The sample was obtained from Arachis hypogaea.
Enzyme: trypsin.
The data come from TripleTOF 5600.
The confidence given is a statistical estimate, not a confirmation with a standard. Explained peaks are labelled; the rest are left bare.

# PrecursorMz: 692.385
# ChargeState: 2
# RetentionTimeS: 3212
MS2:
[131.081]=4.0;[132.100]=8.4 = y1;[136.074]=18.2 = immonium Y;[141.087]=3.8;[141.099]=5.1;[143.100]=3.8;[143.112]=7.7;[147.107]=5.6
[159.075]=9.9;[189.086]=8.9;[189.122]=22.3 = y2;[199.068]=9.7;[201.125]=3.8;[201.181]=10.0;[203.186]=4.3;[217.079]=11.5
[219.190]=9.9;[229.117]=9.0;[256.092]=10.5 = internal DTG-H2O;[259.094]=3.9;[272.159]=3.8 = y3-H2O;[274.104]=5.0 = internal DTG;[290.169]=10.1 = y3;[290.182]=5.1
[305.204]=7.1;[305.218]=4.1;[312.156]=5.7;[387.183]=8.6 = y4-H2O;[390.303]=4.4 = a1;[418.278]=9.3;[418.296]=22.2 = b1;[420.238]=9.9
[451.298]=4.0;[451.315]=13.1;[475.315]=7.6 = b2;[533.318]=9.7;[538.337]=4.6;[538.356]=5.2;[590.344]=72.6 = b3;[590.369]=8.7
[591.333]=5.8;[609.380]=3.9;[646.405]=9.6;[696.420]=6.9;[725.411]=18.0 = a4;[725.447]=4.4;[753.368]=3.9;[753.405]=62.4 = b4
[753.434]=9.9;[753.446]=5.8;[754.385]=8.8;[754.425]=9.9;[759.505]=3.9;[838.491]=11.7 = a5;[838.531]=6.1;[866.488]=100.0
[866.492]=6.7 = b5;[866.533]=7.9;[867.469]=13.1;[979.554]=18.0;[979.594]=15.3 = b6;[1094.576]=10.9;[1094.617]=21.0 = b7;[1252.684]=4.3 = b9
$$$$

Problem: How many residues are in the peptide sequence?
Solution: 10 residues.

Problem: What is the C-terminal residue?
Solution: L/I (leucine or isoleucine).

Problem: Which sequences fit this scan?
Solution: (itraq8)-LGDYLIDTGL
Confidence in the match: 0.99
Runners-up: none found

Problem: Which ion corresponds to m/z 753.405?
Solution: The peak at m/z 753.405 belongs to b4, i.e. the first 4 residues (LGDY), charge 1+.